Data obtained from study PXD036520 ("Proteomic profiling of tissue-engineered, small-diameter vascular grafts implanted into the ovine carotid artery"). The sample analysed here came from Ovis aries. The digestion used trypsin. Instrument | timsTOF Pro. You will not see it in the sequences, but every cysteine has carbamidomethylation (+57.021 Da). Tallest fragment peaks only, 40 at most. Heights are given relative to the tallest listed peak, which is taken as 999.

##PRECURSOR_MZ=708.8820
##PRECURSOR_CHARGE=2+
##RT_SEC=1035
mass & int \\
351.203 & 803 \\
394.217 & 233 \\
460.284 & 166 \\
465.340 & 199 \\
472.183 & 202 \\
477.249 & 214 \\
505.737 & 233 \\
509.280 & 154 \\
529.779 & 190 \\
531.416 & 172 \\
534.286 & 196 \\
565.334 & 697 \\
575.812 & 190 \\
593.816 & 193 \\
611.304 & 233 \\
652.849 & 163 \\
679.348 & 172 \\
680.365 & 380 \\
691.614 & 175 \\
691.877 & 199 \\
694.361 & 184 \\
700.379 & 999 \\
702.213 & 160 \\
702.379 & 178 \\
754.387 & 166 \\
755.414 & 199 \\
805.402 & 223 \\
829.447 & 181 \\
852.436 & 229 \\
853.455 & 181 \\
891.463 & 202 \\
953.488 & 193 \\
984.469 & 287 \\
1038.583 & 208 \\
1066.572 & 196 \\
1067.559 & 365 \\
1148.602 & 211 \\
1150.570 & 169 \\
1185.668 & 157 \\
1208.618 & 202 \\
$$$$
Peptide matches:
#1 AQVARPGGDTIFGK, 0.90
PTMs: none | Monoisotopic mass: 1415.7521 Da | Error: -1.9 ppm | Intensity explained: 40% | Bond coverage: 5 of 13 | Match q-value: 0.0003 | Neutral mass: 1415.749 Da | Residues the ladder does not order: A1-R5, P6-G8, F12-K14
Fragment annotation: 351.203 (y3), 565.334 (y5), 680.365 (y6), 891.463 (y9), 852.436 (b9), 953.488 (b10), 477.249 (b10 2+), 1066.572 (b11), 509.280 (b5-NH3), 700.379 (precursor-NH3 2+)